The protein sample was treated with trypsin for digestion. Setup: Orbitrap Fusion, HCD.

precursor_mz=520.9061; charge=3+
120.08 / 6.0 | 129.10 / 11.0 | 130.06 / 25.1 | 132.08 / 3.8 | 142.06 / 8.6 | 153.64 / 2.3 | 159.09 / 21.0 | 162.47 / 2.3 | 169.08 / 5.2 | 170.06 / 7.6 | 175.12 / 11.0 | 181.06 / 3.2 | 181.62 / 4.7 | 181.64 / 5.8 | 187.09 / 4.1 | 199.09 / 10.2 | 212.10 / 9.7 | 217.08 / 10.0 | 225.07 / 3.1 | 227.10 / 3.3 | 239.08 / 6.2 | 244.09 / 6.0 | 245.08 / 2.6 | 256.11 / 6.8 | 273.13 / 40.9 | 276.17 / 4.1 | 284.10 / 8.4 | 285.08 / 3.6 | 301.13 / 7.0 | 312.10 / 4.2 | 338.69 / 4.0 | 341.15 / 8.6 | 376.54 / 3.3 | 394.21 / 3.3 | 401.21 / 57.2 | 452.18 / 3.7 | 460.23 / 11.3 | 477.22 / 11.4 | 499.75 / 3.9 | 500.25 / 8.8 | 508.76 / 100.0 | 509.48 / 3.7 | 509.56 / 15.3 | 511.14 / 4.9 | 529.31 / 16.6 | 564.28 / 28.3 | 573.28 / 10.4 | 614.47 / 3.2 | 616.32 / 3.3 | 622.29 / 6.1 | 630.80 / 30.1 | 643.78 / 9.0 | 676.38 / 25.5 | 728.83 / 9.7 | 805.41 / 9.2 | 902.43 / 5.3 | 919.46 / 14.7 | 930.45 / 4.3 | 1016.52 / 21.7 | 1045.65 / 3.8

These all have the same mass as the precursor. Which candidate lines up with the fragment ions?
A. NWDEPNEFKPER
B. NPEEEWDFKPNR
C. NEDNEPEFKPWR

Choice A (NWDEPNEFKPER).

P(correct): 99%
Peak identities: 120.08 -> immonium F; 159.09 -> immonium W; 175.12 -> y1; 212.10 -> int PN; 217.08 -> int DE-28; 227.10 -> int EP; 244.09 -> int NE; 245.08 -> int DE; 273.13 -> a2; 276.17 -> int FK; 284.10 -> b2-17; 301.13 -> b2; 338.69 -> y5^2; 341.15 -> int EPN; 394.21 -> y6-18^2; 401.21 -> y3; 460.23 -> y7^2; 499.75 -> y8-18^2; 500.25 -> y8-17^2; 508.76 -> y8^2; 529.31 -> y4; 564.28 -> y9-18^2; 573.28 -> y9^2; 622.29 -> y10-17^2; 630.80 -> y10^2; 676.38 -> y5; 805.41 -> y6; 902.43 -> y7-17; 919.46 -> y7; 1016.52 -> y8